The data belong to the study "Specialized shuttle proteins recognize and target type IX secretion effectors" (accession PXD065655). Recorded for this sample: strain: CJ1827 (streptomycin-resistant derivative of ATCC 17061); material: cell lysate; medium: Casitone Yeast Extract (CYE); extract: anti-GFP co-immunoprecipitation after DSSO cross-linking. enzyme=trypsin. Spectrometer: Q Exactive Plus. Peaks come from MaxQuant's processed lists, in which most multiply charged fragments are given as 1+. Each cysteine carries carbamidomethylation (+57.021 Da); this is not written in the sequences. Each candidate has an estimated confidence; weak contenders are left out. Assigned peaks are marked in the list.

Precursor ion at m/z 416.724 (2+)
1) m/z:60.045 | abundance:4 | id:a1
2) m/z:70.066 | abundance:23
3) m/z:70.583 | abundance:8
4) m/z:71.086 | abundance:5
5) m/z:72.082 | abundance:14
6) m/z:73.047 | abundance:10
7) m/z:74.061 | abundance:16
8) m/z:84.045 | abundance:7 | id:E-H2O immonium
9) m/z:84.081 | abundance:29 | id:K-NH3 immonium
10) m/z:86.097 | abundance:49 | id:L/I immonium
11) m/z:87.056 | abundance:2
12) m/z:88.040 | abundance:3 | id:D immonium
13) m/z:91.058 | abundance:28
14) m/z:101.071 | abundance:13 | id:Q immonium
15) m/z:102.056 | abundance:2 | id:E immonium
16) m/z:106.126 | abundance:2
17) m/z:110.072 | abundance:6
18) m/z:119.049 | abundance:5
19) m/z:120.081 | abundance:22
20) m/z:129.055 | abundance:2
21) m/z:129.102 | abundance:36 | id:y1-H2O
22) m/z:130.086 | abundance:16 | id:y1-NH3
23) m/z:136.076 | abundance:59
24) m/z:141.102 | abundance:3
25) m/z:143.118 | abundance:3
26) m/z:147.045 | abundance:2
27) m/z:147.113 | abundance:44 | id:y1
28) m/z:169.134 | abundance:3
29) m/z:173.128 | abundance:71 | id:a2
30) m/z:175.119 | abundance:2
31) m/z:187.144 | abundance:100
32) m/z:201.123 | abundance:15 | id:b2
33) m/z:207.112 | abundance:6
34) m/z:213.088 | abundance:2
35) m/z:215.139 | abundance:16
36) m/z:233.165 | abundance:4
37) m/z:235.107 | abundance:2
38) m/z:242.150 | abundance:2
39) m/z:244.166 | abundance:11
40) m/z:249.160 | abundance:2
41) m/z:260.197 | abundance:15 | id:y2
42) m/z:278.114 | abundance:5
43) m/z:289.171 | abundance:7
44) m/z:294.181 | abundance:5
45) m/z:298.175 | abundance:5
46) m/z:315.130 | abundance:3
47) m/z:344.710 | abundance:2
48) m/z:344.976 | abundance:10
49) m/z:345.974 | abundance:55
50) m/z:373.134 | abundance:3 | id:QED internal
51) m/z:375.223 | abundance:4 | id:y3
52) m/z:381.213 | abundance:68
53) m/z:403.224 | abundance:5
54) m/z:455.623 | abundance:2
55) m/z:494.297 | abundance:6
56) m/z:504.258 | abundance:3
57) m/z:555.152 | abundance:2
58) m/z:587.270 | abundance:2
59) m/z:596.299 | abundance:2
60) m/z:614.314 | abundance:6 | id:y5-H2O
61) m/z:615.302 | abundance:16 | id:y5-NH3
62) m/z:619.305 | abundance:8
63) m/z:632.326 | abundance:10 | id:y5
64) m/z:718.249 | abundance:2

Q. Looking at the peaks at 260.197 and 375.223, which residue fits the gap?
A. The gap amounts to 115.026; the matching residue is aspartate (D) at residue mass 115.027.

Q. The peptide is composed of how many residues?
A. Peptide length = 7 residues.

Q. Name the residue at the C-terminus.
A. Lysine, i.e. K.

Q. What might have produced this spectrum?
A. SLQEDIK
Confidence: 99%
Also possible: n/a

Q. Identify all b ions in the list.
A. b2.